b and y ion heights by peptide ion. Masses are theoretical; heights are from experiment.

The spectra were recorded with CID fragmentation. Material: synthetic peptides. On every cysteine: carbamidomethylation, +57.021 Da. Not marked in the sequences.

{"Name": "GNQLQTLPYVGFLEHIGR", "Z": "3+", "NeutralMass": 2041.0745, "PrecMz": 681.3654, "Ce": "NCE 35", "peaks": [[232.140,1,"y2"],[300.130,9,"b3"],[345.224,1,"y3"],[362.709,1,"y6++"],[413.214,16,"b4"],[436.243,1,"y7++"],[464.754,1,"y8++"],[482.283,1,"y4"],[514.288,1,"y9++"],[541.273,6,"b5"],[595.819,1,"y10++"],[611.326,2,"y5"],[642.321,3,"b6"],[644.346,50,"y11++"],[700.888,32,"y12++"],[724.410,1,"y6"],[751.412,70,"y13++"],[755.405,3,"b7"],[815.441,100,"y14++"],[849.436,1,"b15++"],[852.457,1,"b8"],[871.983,67,"y15++"],[905.978,1,"b16++"],[928.500,5,"y8"],[934.489,1,"b17++"],[936.012,9,"y16++"],[1027.568,1,"y9"],[1114.589,1,"b10"],[1171.611,1,"b11"],[1190.632,1,"y10"],[1287.684,2,"y11"],[1318.679,1,"b12"],[1400.769,1,"y12"],[1501.816,1,"y13"]]}

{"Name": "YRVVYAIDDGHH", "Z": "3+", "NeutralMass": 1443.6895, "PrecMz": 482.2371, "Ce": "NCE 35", "peaks": [[147.071,1,"y2++"],[156.077,3,"y1"],[175.582,1,"y3++"],[233.096,3,"y4++"],[259.658,1,"b4++"],[290.609,10,"y5++"],[293.136,1,"y2"],[320.172,1,"b2"],[341.190,3,"b5++"],[347.151,19,"y6++"],[350.157,8,"y3"],[376.708,24,"b6++"],[382.670,8,"y7++"],[419.240,25,"b3"],[433.250,10,"b7++"],[464.201,5,"y8++"],[465.184,19,"y4"],[513.736,1,"y9++"],[518.309,13,"b4"],[548.277,1,"b9++"],[563.270,4,"y10++"],[576.788,1,"b10++"],[580.211,100,"y5"],[641.320,1,"y11++"],[645.317,7,"b11++"],[681.372,16,"b5"],[693.295,20,"y6"],[752.409,71,"b6"],[764.332,6,"y7"],[865.493,5,"b7"],[927.396,1,"y8"],[980.520,1,"b8"],[1095.547,1,"b9"],[1152.568,1,"b10"]]}

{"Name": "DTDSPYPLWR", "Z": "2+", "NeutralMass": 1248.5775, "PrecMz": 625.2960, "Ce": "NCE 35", "peaks": [[175.119,1,"y1"],[217.082,10,"b2"],[332.109,3,"b3"],[361.198,11,"y2"],[367.703,3,"y5++"],[416.229,9,"y6++"],[419.141,39,"b4"],[459.745,8,"y7++"],[474.282,8,"y3"],[516.194,9,"b5"],[517.259,10,"y8++"],[571.335,64,"y4"],[679.257,26,"b6"],[734.398,9,"y5"],[831.451,100,"y6"],[889.394,8,"b8"],[918.483,19,"y7"],[1033.510,16,"y8"],[1075.473,11,"b9"]]}

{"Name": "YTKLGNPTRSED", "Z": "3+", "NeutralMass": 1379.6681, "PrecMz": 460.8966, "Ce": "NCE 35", "peaks": [[134.045,1,"y1"],[197.110,1,"b3++"],[263.087,1,"y2"],[265.118,11,"b2"],[282.163,1,"b5++"],[304.138,1,"y5++"],[339.184,7,"b6++"],[350.119,1,"y3"],[352.664,100,"y6++"],[387.711,1,"b7++"],[393.213,1,"b3"],[409.686,1,"y7++"],[438.196,4,"y8++"],[438.235,4,"b8++"],[494.738,1,"y9++"],[506.221,7,"y4"],[506.297,7,"b4"],[516.285,2,"b9++"],[558.786,31,"y10++"],[559.801,21,"b10++"],[563.319,5,"b5"],[607.268,9,"y5"],[609.310,41,"y11++"],[624.323,16,"b11++"],[677.362,18,"b6"],[704.321,24,"y6"],[774.414,1,"b7"],[818.364,1,"y7"],[875.385,1,"y8"],[875.462,1,"b8"],[988.469,1,"y9"]]}

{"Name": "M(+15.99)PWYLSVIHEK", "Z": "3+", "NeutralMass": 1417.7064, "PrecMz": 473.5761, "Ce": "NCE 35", "peaks": [[147.113,4,"y1"],[207.111,3,"y3++"],[245.095,9,"b2"],[263.653,22,"y4++"],[276.155,11,"y2"],[313.187,20,"y5++"],[356.703,42,"y6++"],[413.214,67,"y3"],[413.245,67,"y7++"],[431.175,13,"b3"],[494.777,56,"y8++"],[526.298,93,"y4"],[572.286,73,"b9++"],[587.816,56,"y9++"],[594.238,45,"b4"],[625.367,31,"y5"],[636.343,100,"y10++"],[707.322,24,"b5"],[712.399,66,"y6"],[794.354,17,"b6"],[825.483,5,"y7"],[893.423,9,"b7"],[988.546,5,"y8"],[1006.507,3,"b8"],[1143.566,1,"b9"]]}

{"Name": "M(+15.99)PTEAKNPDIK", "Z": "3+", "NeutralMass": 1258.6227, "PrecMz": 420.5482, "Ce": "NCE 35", "peaks": [[147.113,10,"y1"],[188.116,1,"y3++"],[236.642,10,"y4++"],[245.095,11,"b2"],[260.197,53,"y2"],[337.663,6,"b6++"],[346.143,4,"b3"],[357.711,7,"y6++"],[375.224,7,"y3"],[393.229,74,"y7++"],[443.210,8,"b8++"],[472.277,22,"y4"],[475.186,19,"b4"],[500.724,63,"b9++"],[508.275,100,"y9++"],[546.223,7,"b5"],[556.801,56,"y10++"],[586.320,13,"y5"],[674.318,7,"b6"],[714.414,1,"y6"],[785.452,1,"y7"],[788.361,1,"b7"],[1000.440,1,"b9"],[1015.542,1,"y9"]]}

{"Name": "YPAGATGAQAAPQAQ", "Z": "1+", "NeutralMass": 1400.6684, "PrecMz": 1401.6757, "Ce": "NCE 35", "peaks": [[443.225,5,"y4"],[460.219,1,"b5"],[514.262,2,"y5"],[561.267,1,"b6"],[585.299,2,"y6"],[618.288,2,"b7"],[689.325,5,"b8"],[713.358,3,"y7"],[784.395,1,"y8"],[817.384,12,"b9"],[841.416,2,"y9"],[888.421,19,"b10"],[942.464,17,"y10"],[959.458,100,"b11"],[1013.501,1,"y11"],[1056.511,2,"b12"],[1070.522,6,"y12"],[1141.560,4,"y13"],[1184.569,11,"b13"],[1238.612,6,"y14"],[1255.607,20,"b14"]]}

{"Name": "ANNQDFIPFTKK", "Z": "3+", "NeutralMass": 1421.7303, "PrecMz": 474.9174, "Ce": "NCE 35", "peaks": [[147.113,1,"y1"],[186.087,8,"b2"],[262.166,1,"y4++"],[275.208,1,"y2"],[300.130,1,"b3"],[310.692,56,"y5++"],[367.234,3,"y6++"],[376.255,2,"y3"],[428.189,1,"b4"],[440.768,11,"y7++"],[498.282,10,"y8++"],[523.324,4,"y4"],[543.216,5,"b5"],[562.311,11,"y9++"],[619.332,100,"y10++"],[620.377,77,"y5"],[676.354,22,"y11++"],[690.284,27,"b6"],[733.461,1,"y6"],[803.368,5,"b7"],[880.529,1,"y7"],[995.556,1,"y8"],[1047.489,1,"b9"],[1123.615,1,"y9"],[1148.537,1,"b10"]]}

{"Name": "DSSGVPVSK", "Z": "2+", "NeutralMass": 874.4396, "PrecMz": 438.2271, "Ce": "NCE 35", "peaks": [[147.113,2,"y1"],[203.066,27,"b2"],[234.145,4,"y2"],[265.171,1,"y5++"],[290.098,5,"b3"],[293.682,1,"y6++"],[333.213,1,"y3"],[337.198,11,"y7++"],[347.120,6,"b4"],[380.714,3,"y8++"],[430.266,100,"y4"],[446.188,18,"b5"],[529.334,10,"y5"],[543.241,2,"b6"],[586.356,37,"y6"],[642.309,3,"b7"],[673.388,72,"y7"],[729.341,3,"b8"]]}

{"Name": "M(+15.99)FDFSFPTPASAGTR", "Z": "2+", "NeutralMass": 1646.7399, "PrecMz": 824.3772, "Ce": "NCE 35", "peaks": [[276.167,1,"y2"],[295.111,3,"b2"],[330.177,1,"y7++"],[333.188,3,"y3"],[404.225,3,"y4"],[410.138,7,"b3"],[429.227,1,"y9++"],[491.257,5,"y5"],[546.278,1,"y11++"],[557.206,8,"b4"],[562.294,2,"y6"],[644.238,9,"b5"],[659.347,22,"y7"],[677.325,1,"y13++"],[750.859,2,"y14++"],[760.395,6,"y8"],[791.307,31,"b6"],[857.448,100,"y9"],[888.360,1,"b7"],[989.407,7,"b8"],[1004.516,26,"y10"],[1086.460,1,"b9"],[1091.548,19,"y11"],[1157.497,4,"b10"],[1238.616,7,"y12"],[1244.529,4,"b11"],[1315.566,3,"b12"],[1353.643,5,"y13"],[1372.588,2,"b13"],[1473.635,2,"b14"],[1500.712,2,"y14"]]}